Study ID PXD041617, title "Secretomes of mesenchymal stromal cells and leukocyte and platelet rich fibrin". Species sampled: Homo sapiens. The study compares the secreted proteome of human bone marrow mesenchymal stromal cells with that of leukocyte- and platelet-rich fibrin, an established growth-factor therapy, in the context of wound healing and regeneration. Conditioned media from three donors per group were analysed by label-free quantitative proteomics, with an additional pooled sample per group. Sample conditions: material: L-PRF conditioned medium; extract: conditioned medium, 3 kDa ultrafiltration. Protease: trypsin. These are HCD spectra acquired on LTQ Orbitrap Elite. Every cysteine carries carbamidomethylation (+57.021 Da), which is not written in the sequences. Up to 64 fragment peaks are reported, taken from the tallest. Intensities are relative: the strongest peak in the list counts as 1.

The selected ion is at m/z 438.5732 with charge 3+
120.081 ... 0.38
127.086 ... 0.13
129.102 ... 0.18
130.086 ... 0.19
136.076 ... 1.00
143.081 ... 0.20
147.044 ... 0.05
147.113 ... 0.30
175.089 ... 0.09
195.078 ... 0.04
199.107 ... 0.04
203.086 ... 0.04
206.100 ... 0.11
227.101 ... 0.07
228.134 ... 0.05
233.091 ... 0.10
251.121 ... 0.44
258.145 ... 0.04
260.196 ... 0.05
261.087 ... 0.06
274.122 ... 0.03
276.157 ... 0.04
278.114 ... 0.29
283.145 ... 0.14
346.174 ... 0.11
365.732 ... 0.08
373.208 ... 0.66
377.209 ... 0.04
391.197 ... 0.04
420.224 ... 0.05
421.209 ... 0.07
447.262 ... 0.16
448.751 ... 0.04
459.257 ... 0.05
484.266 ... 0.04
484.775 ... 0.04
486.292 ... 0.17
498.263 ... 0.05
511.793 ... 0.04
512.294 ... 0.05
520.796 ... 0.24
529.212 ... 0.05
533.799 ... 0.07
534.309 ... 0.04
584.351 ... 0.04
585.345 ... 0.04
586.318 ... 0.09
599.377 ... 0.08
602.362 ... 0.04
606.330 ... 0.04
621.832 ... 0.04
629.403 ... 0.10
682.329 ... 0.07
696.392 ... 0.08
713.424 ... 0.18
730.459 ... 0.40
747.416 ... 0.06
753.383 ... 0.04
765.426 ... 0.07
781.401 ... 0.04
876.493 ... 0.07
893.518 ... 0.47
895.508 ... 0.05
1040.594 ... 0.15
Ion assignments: imm. F at 120.081, y1-H2O at 129.102, y1-NH3 at 130.086, imm. Y at 136.076, b2 at 143.081, y1 at 147.113, internal AM-CO at 175.089, internal AM at 203.086, y2 at 260.196, b3 at 274.122, y6++ at 365.732, y7++ at 447.262, y8-H2O++ at 511.793, y8++ at 520.796, y9++ at 586.318, y10++ at 621.832, y5 at 629.403, y6-NH3 at 713.424, y6 at 730.459, y7-NH3 at 876.493, y7 at 893.518, y8 at 1040.594
Best hit: AAMFYTNRVLK [99%]
Theoretical neutral mass: 1312.6962 Da
Precursor mass error: +1.2 ppm
Backbone bonds with an ion: 8 of 10
Taxon: Homo sapiens
Order not shown by the fragments: N7-V9